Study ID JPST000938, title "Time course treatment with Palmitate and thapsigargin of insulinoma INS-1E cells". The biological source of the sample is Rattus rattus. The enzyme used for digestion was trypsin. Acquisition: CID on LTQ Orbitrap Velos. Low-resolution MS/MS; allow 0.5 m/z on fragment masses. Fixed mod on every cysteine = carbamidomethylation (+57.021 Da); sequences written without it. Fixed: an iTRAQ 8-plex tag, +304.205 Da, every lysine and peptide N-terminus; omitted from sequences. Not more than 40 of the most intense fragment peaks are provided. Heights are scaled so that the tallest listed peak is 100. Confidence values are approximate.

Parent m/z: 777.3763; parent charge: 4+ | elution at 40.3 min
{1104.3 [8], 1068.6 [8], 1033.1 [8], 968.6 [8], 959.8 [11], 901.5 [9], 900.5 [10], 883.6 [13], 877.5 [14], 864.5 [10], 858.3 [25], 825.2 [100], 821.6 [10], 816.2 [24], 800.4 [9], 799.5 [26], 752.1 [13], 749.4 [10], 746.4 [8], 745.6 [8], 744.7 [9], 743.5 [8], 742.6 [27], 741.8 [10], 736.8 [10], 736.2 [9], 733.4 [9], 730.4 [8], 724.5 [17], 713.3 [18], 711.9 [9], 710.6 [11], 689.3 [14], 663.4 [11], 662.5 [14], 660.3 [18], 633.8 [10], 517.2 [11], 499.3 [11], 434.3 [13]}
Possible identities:
1) SRVEEPSGTATTQPTAM[Oxidation]AATGPQGPGTGE - strong
Chemical formula: C120[13C]7H208N37[15N]O50S
Explained intensity: 43%
Bond coverage: 9 of 28
Stretches of unproven order: S1-T11, T12-Q13, P14-A16, P22-Q23, G24-E29
Annotation: 499.3 -> y6-H2O+ | 517.2 -> y6+ | 710.6 -> b11++ | 742.6 -> y8+ | 743.5 -> y8+ 13C | 799.5 -> y9+ | 800.4 -> y9+ 13C | 825.2 -> b13++ | 900.5 -> y10+ | 959.8 -> b16++ | 1033.1 -> b17++ | 1068.6 -> b18++ | 1104.3 -> b19++